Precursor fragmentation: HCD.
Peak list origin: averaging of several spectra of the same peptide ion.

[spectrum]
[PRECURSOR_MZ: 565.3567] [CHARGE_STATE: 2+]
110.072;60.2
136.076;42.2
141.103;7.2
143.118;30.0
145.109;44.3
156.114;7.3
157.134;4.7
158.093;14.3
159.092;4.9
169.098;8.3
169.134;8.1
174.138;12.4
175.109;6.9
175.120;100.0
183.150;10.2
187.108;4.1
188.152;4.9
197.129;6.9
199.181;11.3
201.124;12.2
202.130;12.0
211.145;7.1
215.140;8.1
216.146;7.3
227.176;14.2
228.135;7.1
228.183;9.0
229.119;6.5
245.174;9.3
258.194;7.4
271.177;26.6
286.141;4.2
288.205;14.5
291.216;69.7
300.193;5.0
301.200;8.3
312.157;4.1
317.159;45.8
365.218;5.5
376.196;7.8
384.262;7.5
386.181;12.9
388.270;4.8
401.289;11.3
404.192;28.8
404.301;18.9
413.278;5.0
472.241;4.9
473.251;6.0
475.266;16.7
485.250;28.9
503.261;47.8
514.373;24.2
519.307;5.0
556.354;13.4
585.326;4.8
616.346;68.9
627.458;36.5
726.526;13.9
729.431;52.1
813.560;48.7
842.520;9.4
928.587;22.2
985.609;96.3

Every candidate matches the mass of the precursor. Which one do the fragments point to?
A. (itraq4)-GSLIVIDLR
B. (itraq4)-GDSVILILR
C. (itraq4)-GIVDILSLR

Answer: B
The number of matched b and y ions is 5 for A, 15 for B and 6 for C.

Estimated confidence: almost certain
Ions assigned: 175.120: y1 +R | 288.205: y2 +L | 401.289: y3 +I | 514.373: y4 +L | 627.458: y5 +I | 726.526: y6 +V | 813.560: y7 +S | 928.587: y8 +D | 202.130: b1 +(itraq4)-G | 317.159: b2 +D | 404.192: b3 +S | 503.261: b4 +V | 616.346: b5 +I | 729.431: b6 +L | 842.520: b7 +I | 158.093: y1-NH3 | 271.177: y2-NH3 | 384.262: y3-NH3 | 386.181: b3-H2O | 485.250: b4-H2O | 174.138: a1 | 376.196: a3 | 475.266: a4 | 556.354: prec-H2O++ | 169.098: int SV-H2O | 187.108: int SV | 199.181: int IL-CO | 227.176: int IL | 300.193: int SVI | 413.278: int SVIL | 145.109: whole tag